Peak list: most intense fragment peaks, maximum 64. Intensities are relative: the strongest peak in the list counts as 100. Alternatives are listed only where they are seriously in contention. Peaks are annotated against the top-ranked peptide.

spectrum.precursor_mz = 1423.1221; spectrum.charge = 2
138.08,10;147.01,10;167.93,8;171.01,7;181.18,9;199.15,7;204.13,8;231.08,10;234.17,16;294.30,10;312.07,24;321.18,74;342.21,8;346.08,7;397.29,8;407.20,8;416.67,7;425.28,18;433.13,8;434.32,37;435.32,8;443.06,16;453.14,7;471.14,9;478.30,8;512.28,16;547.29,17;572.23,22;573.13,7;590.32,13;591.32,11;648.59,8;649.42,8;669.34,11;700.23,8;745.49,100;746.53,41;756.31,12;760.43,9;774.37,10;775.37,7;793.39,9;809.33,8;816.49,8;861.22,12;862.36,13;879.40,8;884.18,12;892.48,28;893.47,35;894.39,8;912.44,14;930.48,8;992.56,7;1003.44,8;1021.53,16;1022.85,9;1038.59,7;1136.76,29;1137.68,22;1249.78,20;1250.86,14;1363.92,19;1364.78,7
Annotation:
147.01,y1
234.17,y2
321.18,y3
434.32,y4
547.29,y5
648.59,y6
745.49,y7
892.48,y8
1021.53,y9
1136.76,y10
1249.78,y11
231.08,b2
342.21,b3-H2O
443.06,b4-H2O
590.32,b5-H2O
879.40,b8-H3PO4
433.13,a4
435.32,y4 iso1
746.53,y7 iso1
1137.68,y10 iso1
1250.86,y11 iso1
Peptide call: ETETFSDS[+79.9663]S[+79.9663]PIEIIDEFPTLISSK - 0.60 / ETETFS[+79.9663]DSS[+79.9663]PIEIIDEFPTLISSK - 0.20 / ETET[+79.9663]FSDSS[+79.9663]PIEIIDEFPTLISSK - 0.15
Positional isomers that this scan does not fully resolve.
Neutral mass: 2844.230 Da

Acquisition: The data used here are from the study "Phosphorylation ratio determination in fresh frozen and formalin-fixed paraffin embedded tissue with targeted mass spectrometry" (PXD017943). Sample: Homo sapiens. Sample conditions: material: formalin-fixed paraffin-embedded brain tissue; clinical group: glioblastoma multiforme. Spectra were acquired on Orbitrap Fusion Lumos. Fragment m/z values are accurate only to about 0.5.